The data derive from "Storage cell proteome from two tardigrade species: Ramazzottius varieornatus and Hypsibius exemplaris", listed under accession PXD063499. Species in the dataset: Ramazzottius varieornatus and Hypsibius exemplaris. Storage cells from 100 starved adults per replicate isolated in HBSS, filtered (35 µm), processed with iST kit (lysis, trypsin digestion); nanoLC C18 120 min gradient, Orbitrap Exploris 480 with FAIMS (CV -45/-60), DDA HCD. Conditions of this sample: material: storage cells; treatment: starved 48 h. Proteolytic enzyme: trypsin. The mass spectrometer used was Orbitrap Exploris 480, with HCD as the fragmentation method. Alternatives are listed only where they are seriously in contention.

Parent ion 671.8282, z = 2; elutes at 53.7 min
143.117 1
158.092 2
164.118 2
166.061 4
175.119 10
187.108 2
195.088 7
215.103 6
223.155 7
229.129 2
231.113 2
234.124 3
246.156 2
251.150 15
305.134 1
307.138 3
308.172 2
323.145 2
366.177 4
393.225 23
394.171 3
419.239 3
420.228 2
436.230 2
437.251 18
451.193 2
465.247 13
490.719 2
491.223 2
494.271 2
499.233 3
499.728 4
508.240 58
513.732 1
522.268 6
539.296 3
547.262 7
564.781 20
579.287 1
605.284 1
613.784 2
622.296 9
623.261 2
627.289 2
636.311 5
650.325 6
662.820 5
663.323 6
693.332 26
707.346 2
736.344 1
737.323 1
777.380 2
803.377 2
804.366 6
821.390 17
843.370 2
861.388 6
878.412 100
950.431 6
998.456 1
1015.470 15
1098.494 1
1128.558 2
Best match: VDLHGQGGADFAR
Probability: 99%
Mods: none | Formula: C57H87N19O19 | Calculated mass: 1341.6426 Da | Intensity explained: 89% | Backbone bonds with an ion: 11 of 12 | Taxon: Ramazzottius varieornatus
Marked peaks:
175.119  y1
246.156  y2
393.225  y3
579.287  y5
636.311  y6
693.332  y7
821.390  y8
878.412  y9
1015.470  y10
508.240  y10^2+
1128.558  y11
564.781  y11^2+
622.296  y12^2+
215.103  b2
465.247  b4
522.268  b5
650.325  b6
707.346  b7
950.431  b10
158.092  y1-NH3
229.129  y2-NH3
491.223  y4-NH3
803.377  y8-H2O
804.366  y8-NH3
861.388  y9-NH3
499.233  y10-H2O^2+
499.728  y10-NH3^2+
613.784  y12-NH3^2+
187.108  a2
437.251  a4
494.271  a5
662.820  parent-H2O^2+
195.088  internal HG
223.155  internal LH-CO
251.150  internal LH
308.172  internal LHG
323.145  internal HGQ
366.177  internal DLH
436.230  internal LHGQ
663.323  parent-H2O^2+ iso1